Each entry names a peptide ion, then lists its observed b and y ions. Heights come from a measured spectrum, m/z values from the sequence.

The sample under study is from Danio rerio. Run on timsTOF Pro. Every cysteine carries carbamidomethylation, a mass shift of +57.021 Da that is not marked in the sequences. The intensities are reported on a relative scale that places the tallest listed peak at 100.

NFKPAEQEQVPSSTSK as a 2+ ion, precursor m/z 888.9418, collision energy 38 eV
mass=262.119 | abundance=63 | ann=b(2)
mass=335.193 | abundance=98 | ann=y(3)
mass=390.214 | abundance=100 | ann=b(3)
mass=422.225 | abundance=61 | ann=y(4)
mass=487.266 | abundance=11 | ann=b(4)
mass=509.257 | abundance=91 | ann=y(5)
mass=558.303 | abundance=40 | ann=b(5)
mass=606.309 | abundance=100 | ann=y(6)
mass=687.346 | abundance=52 | ann=b(6)
mass=705.378 | abundance=44 | ann=y(7)
mass=815.405 | abundance=15 | ann=b(7)
mass=833.436 | abundance=38 | ann=y(8)
mass=944.447 | abundance=10 | ann=b(8)
mass=962.479 | abundance=31 | ann=y(9)
mass=1072.506 | abundance=25 | ann=b(9)
mass=1090.537 | abundance=38 | ann=y(10)
mass=1171.574 | abundance=22 | ann=b(10)
mass=1387.670 | abundance=13 | ann=y(13)

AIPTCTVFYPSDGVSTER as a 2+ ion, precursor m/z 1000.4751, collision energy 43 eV
mass=383.229 | abundance=26 | ann=b(4)
mass=405.209 | abundance=100 | ann=y(3)
mass=492.241 | abundance=72 | ann=y(4)
mass=543.260 | abundance=38 | ann=b(5)
mass=591.310 | abundance=29 | ann=y(5)
mass=644.307 | abundance=21 | ann=b(6)
mass=648.331 | abundance=34 | ann=y(6)
mass=743.376 | abundance=23 | ann=b(7)
mass=763.358 | abundance=24 | ann=y(7)
mass=850.390 | abundance=58 | ann=y(8)
mass=890.444 | abundance=11 | ann=b(8)
mass=947.443 | abundance=52 | ann=y(9)
mass=1053.507 | abundance=46 | ann=b(9)
mass=1110.506 | abundance=47 | ann=y(10)
mass=1257.575 | abundance=13 | ann=y(11)

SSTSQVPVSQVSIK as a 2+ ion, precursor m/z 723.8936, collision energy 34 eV
mass=276.119 | abundance=79 | ann=b(3)
mass=347.229 | abundance=79 | ann=y(3)
mass=363.151 | abundance=69 | ann=b(4)
mass=446.297 | abundance=48 | ann=y(4)
mass=491.210 | abundance=48 | ann=b(5)
mass=574.356 | abundance=50 | ann=y(5)
mass=590.278 | abundance=30 | ann=b(6)
mass=661.388 | abundance=24 | ann=y(6)
mass=760.456 | abundance=39 | ann=y(7)
mass=857.509 | abundance=100 | ann=y(8)
mass=873.431 | abundance=11 | ann=b(9)
mass=956.578 | abundance=11 | ann=y(9)
mass=1001.490 | abundance=44 | ann=b(10)
mass=1084.636 | abundance=30 | ann=y(10)
mass=1171.668 | abundance=64 | ann=y(11)

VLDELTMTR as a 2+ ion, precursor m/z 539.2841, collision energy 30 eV
mass=213.160 | abundance=18 | ann=b(2)
mass=276.167 | abundance=12 | ann=y(2)
mass=328.187 | abundance=9 | ann=b(3)
mass=407.207 | abundance=28 | ann=y(3)
mass=457.229 | abundance=16 | ann=b(4)
mass=508.255 | abundance=79 | ann=y(4)
mass=570.313 | abundance=7 | ann=b(5)
mass=621.339 | abundance=62 | ann=y(5)
mass=671.361 | abundance=7 | ann=b(6)
mass=750.381 | abundance=29 | ann=y(6)
mass=865.408 | abundance=100 | ann=y(7)
mass=903.449 | abundance=14 | ann=b(8)
mass=978.492 | abundance=43 | ann=y(8)

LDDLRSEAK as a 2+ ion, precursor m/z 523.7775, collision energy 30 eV
mass=218.150 | abundance=67 | ann=y(2)
mass=229.118 | abundance=62 | ann=b(2)
mass=344.145 | abundance=82 | ann=b(3)
mass=434.225 | abundance=47 | ann=y(4)
mass=590.326 | abundance=92 | ann=y(5)
mass=613.330 | abundance=73 | ann=b(5)
mass=700.362 | abundance=38 | ann=b(6)
mass=703.410 | abundance=98 | ann=y(6)
mass=818.437 | abundance=100 | ann=y(7)
mass=829.405 | abundance=43 | ann=b(7)
mass=900.442 | abundance=33 | ann=b(8)
mass=933.464 | abundance=55 | ann=y(8)

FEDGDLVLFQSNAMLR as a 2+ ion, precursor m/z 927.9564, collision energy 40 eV
mass=277.118 | abundance=16 | ann=b(2)
mass=288.203 | abundance=22 | ann=y(2)
mass=392.145 | abundance=27 | ann=b(3)
mass=419.243 | abundance=23 | ann=y(3)
mass=449.167 | abundance=34 | ann=b(4)
mass=490.281 | abundance=8 | ann=y(4)
mass=564.194 | abundance=100 | ann=b(5)
mass=604.324 | abundance=27 | ann=y(5)
mass=677.278 | abundance=61 | ann=b(6)
mass=691.356 | abundance=42 | ann=y(6)
mass=776.346 | abundance=18 | ann=b(7)
mass=819.414 | abundance=8 | ann=y(7)
mass=889.430 | abundance=10 | ann=b(8)
mass=966.483 | abundance=24 | ann=y(8)
mass=1079.567 | abundance=37 | ann=y(9)

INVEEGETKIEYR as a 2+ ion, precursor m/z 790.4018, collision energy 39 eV
mass=228.134 | abundance=18 | ann=b(2)
mass=327.203 | abundance=56 | ann=b(3)
mass=338.182 | abundance=100 | ann=y(2)
mass=456.245 | abundance=25 | ann=b(4)
mass=467.225 | abundance=41 | ann=y(3)
mass=580.309 | abundance=20 | ann=y(4)
mass=585.288 | abundance=42 | ann=b(5)
mass=642.309 | abundance=34 | ann=b(6)
mass=708.404 | abundance=74 | ann=y(5)
mass=771.352 | abundance=14 | ann=b(7)
mass=809.452 | abundance=26 | ann=y(6)
mass=872.400 | abundance=22 | ann=b(8)
mass=938.494 | abundance=44 | ann=y(7)
mass=995.516 | abundance=9 | ann=y(8)
mass=1000.495 | abundance=41 | ann=b(9)
mass=1113.579 | abundance=8 | ann=b(10)
mass=1124.558 | abundance=9 | ann=y(9)
mass=1253.601 | abundance=8 | ann=y(10)

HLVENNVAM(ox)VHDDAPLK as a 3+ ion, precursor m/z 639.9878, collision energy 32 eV
mass=240.134 | abundance=51 | ann=b(4)^2
mass=251.150 | abundance=30 | ann=b(2)
mass=260.197 | abundance=41 | ann=y(2)
mass=350.219 | abundance=34 | ann=b(3)
mass=354.177 | abundance=27 | ann=b(6)^2
mass=357.250 | abundance=57 | ann=y(3)
mass=398.203 | abundance=51 | ann=y(7)^2
mass=403.711 | abundance=36 | ann=b(7)^2
mass=428.287 | abundance=15 | ann=y(4)
mass=439.230 | abundance=29 | ann=b(8)^2
mass=479.261 | abundance=12 | ann=b(4)
mass=521.255 | abundance=22 | ann=y(9)^2
mass=543.314 | abundance=7 | ann=y(5)
mass=556.774 | abundance=5 | ann=y(10)^2
mass=593.304 | abundance=24 | ann=b(5)
mass=606.308 | abundance=27 | ann=y(11)^2
mass=630.811 | abundance=17 | ann=b(11)^2
mass=658.341 | abundance=52 | ann=y(6)
mass=663.330 | abundance=23 | ann=y(12)^2
mass=688.325 | abundance=14 | ann=b(12)^2
mass=707.347 | abundance=100 | ann=b(6)
mass=720.351 | abundance=16 | ann=y(13)^2
mass=745.838 | abundance=26 | ann=b(13)^2
mass=781.357 | abundance=58 | ann=b(14)^2
mass=784.872 | abundance=7 | ann=y(14)^2
mass=795.400 | abundance=79 | ann=y(7)
mass=806.416 | abundance=36 | ann=b(7)
mass=829.883 | abundance=37 | ann=b(15)^2
mass=834.406 | abundance=29 | ann=y(15)^2
mass=877.453 | abundance=28 | ann=b(8)
mass=886.425 | abundance=26 | ann=b(16)^2
mass=890.949 | abundance=31 | ann=y(16)^2
mass=894.468 | abundance=23 | ann=y(8)
mass=1024.488 | abundance=16 | ann=b(9)
mass=1041.503 | abundance=6 | ann=y(9)
mass=1112.541 | abundance=25 | ann=y(10)
mass=1123.556 | abundance=5 | ann=b(10)
mass=1211.609 | abundance=6 | ann=y(11)
mass=1325.652 | abundance=6 | ann=y(12)

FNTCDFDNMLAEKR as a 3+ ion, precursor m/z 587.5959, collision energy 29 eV
mass=262.119 | abundance=73 | ann=b(2)
mass=303.214 | abundance=75 | ann=y(2)
mass=363.166 | abundance=24 | ann=b(3)
mass=374.213 | abundance=65 | ann=y(6)^2
mass=432.257 | abundance=60 | ann=y(3)
mass=488.748 | abundance=64 | ann=y(8)^2
mass=503.294 | abundance=66 | ann=y(4)
mass=562.282 | abundance=44 | ann=y(9)^2
mass=616.378 | abundance=22 | ann=y(5)
mass=619.795 | abundance=58 | ann=y(10)^2
mass=638.224 | abundance=34 | ann=b(5)
mass=699.811 | abundance=100 | ann=y(11)^2
mass=747.418 | abundance=40 | ann=y(6)
mass=750.334 | abundance=51 | ann=y(12)^2
mass=785.292 | abundance=10 | ann=b(6)
mass=807.356 | abundance=11 | ann=y(13)^2
mass=861.461 | abundance=11 | ann=y(7)
mass=900.319 | abundance=62 | ann=b(7)
mass=976.488 | abundance=10 | ann=y(8)
mass=1014.362 | abundance=12 | ann=b(8)
mass=1123.556 | abundance=10 | ann=y(9)
mass=1238.583 | abundance=45 | ann=y(10)
mass=1398.614 | abundance=62 | ann=y(11)
mass=1613.705 | abundance=10 | ann=y(13)

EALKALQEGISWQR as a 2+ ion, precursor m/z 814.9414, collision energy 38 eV
mass=442.266 | abundance=45 | ann=b(4)
mass=489.257 | abundance=62 | ann=y(3)
mass=513.303 | abundance=100 | ann=b(5)
mass=576.289 | abundance=65 | ann=y(4)
mass=626.387 | abundance=15 | ann=b(6)
mass=746.394 | abundance=68 | ann=y(6)
mass=754.446 | abundance=63 | ann=b(7)
mass=875.437 | abundance=89 | ann=y(7)
mass=883.488 | abundance=77 | ann=b(8)
mass=1003.496 | abundance=14 | ann=y(8)
mass=1053.594 | abundance=46 | ann=b(10)
mass=1116.580 | abundance=32 | ann=y(9)
mass=1187.617 | abundance=34 | ann=y(10)

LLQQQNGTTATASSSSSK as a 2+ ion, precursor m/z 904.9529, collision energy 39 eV
mass=582.273 | abundance=83 | ann=y(6)
mass=611.351 | abundance=27 | ann=b(5)
mass=653.310 | abundance=59 | ann=y(7)
mass=725.394 | abundance=100 | ann=b(6)
mass=754.358 | abundance=88 | ann=y(8)
mass=782.416 | abundance=66 | ann=b(7)
mass=825.395 | abundance=83 | ann=y(9)
mass=926.443 | abundance=98 | ann=y(10)
mass=984.511 | abundance=22 | ann=b(9)

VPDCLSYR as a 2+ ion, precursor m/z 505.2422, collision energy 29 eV
mass=312.155 | abundance=19 | ann=b(3)
mass=338.182 | abundance=22 | ann=y(2)
mass=425.214 | abundance=100 | ann=y(3)
mass=472.186 | abundance=19 | ann=b(4)
mass=538.298 | abundance=54 | ann=y(4)
mass=585.270 | abundance=15 | ann=b(5)
mass=672.302 | abundance=28 | ann=b(6)
mass=698.329 | abundance=39 | ann=y(5)
mass=813.356 | abundance=91 | ann=y(6)
mass=835.365 | abundance=10 | ann=b(7)
mass=910.409 | abundance=76 | ann=y(7)